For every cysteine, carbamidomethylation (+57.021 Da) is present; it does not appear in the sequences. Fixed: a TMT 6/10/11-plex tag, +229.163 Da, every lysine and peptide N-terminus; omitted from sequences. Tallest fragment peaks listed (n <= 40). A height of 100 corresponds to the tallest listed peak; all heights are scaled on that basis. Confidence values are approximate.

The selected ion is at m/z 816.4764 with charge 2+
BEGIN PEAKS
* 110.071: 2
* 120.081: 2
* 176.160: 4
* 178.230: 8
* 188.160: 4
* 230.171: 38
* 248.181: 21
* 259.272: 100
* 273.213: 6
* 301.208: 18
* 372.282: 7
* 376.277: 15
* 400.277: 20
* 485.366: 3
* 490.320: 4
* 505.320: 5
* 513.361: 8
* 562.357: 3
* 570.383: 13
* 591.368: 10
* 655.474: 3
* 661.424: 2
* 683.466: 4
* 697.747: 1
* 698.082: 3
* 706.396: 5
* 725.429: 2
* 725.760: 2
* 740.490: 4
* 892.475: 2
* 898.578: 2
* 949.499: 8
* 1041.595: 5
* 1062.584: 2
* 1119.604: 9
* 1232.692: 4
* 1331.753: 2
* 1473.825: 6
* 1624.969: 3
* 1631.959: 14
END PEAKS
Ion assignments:
376.277 → y(1) +K
490.320 → y(2) +N
591.368 → y(3) +T
706.396 → y(4) +D
892.475 → y(5) +W
949.499 → y(6) +G
1062.584 → y(7) +L
1119.604 → y(8) +G
1232.692 → y(9) +I
1331.753 → y(10) +V
301.208 → b(1) +A
400.277 → b(2) +V
513.361 → b(3) +I
570.383 → b(4) +G
683.466 → b(5) +L
740.490 → b(6) +G
1041.595 → b(8) +WD
273.213 → a(1)
372.282 → a(2)
485.366 → a(3)
655.474 → a(5)
1631.959 → precursor
230.171 → tag ion
Shortlist:
* AVIGLGWDTNK | 0.99
Modifications: only the fixed ones; Formula: C69[13C]8H124N16[15N]2O20; Calculated monoisotopic mass: 1630.9448 Da; Mass error: -4.0 ppm; Share of listed intensity explained: 55%; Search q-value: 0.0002; Species: Bacillus subtilis; Observed mass: 1630.938 Da

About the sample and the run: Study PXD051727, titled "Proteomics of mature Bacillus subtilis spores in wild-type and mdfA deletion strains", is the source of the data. Sample source (organism): Bacillus subtilis PY79. Sample conditions: strain: PY79; material: mature spores; extract: high pH reversed-phase peptide fraction; fraction: 7. Protease used: trypsin. Measurements were performed with Orbitrap Fusion as the instrument.